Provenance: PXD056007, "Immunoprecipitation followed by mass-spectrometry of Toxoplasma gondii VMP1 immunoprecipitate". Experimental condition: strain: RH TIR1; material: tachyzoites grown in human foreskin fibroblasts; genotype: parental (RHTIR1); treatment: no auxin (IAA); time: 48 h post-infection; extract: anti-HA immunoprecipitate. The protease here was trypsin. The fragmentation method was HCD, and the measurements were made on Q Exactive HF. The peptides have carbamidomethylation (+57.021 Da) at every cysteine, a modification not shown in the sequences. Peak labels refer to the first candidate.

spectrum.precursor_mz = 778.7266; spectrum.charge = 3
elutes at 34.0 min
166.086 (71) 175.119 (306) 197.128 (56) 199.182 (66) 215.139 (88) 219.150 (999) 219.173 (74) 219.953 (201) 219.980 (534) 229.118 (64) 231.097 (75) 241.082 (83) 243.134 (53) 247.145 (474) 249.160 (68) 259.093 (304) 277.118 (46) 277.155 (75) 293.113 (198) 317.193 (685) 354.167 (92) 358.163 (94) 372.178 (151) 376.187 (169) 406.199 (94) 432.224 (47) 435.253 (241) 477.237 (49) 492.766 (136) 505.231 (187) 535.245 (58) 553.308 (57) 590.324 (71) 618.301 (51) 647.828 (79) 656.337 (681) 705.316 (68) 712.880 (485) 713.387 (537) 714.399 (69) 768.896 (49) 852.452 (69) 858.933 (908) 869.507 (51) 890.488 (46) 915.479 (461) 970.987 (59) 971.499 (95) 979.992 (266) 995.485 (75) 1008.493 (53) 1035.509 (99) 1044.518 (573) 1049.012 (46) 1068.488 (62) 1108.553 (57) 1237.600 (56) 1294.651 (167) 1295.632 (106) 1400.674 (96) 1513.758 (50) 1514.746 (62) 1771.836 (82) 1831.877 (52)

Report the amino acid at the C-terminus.
It is arginine (R).

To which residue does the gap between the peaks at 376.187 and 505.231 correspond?
Observed difference: 129.044. Matching residue: glutamate (E). Residue mass: 129.043.

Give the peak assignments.
y1 +R 175.119
y3 +AA 317.193
y4 +D 432.224
y7 +PLA 713.387
y8 +R 869.507
y8++ 435.253
y9++ +D 492.766
y12++ +PTE 656.337
y13++ +L 712.880
y15++ +YE 858.933
y16++ +L 915.479
y17++ +E 979.992
y18++ +E 1044.518
b2 +FV 247.145
b3 +E 376.187
b4 +E 505.231
y12-NH3 1294.651
y12-NH3++ 647.828
y14-NH3++ 768.896
y17-H2O++ 970.987
y18-H2O++ 1035.509
a2 219.150
a4 477.237
internal EL-CO 215.139
internal VE 229.118
internal TE 231.097
internal EE-H2O 241.082
internal EL 243.134
internal LY-CO 249.160
internal EE 259.093
internal LY 277.155
internal YE 293.113
internal EEL-H2O 354.167
internal VEE 358.163
internal EEL 372.178
internal ELY 406.199
internal EELY 535.245

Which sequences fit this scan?
FVEELYELPTEDRPLADAAR (99%)

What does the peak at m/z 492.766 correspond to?
m/z: 492.766 | Ion: y9++ | Description: the last 9 residues (DRPLADAAR), charge 2+

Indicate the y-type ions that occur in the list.
y1, y3, y4, y7, y8, y9, y12, y13, y15, y16, y17 and y18.